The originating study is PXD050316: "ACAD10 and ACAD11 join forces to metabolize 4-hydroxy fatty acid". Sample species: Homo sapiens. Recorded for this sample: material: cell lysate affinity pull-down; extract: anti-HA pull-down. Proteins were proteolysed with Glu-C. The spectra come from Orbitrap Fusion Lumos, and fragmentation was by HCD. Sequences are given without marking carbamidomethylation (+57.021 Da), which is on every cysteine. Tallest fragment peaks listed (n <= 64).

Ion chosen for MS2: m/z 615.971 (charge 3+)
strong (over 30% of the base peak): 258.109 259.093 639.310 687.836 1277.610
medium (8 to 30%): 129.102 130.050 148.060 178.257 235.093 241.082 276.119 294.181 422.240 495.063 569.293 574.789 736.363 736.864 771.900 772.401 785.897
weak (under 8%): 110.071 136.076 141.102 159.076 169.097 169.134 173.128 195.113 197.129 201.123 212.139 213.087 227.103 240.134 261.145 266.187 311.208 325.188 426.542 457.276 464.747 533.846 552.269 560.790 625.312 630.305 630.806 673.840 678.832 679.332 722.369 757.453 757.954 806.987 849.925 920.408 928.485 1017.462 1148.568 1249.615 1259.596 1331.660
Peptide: TGAKVERADGYEPPVQE
ID confidence: 0.99
Modifications: none
Monoisotopic mass: 1844.8905 Da
Share of listed intensity explained: 76%
From protein: Small ribosomal subunit protein eS1 (RPS3A, P61247)
Species: Homo sapiens
Neutral mass: 1844.891 Da
Residues the ladder does not order: T1-G2, A3-V5, E6-D9, G10-Y11
Fragment assignments:
m/z 130.050: y1-H2O
m/z 136.076: imm Y
m/z 148.060: y1
m/z 159.076: b2
m/z 169.134: internal-PV-CO
m/z 195.113: internal-PP
m/z 197.129: internal-PV
m/z 227.103: internal-EP
m/z 258.109: y2-H2O
m/z 259.093: y2-NH3
m/z 276.119: y2
m/z 294.181: internal-PPV
m/z 325.188: internal-PVQ
m/z 422.240: internal-PPVQ
m/z 457.276: b5
m/z 464.747: b9(2+)
m/z 552.269: y5-NH3
m/z 569.293: y5
m/z 574.789: b11(2+)
m/z 630.305: b12-H2O(2+)
m/z 630.806: b12-H2O(2+)+i
m/z 639.310: b12(2+)
m/z 678.832: b13-H2O(2+)
m/z 679.332: b13-H2O(2+)+i
m/z 687.836: b13(2+)
m/z 736.363: b14(2+)
m/z 736.864: b14(2+)+i
m/z 785.897: b15(2+)
m/z 849.925: b16(2+)
m/z 928.485: b9
m/z 1148.568: b11
m/z 1249.615: a12
m/z 1259.596: b12-H2O
m/z 1277.610: b12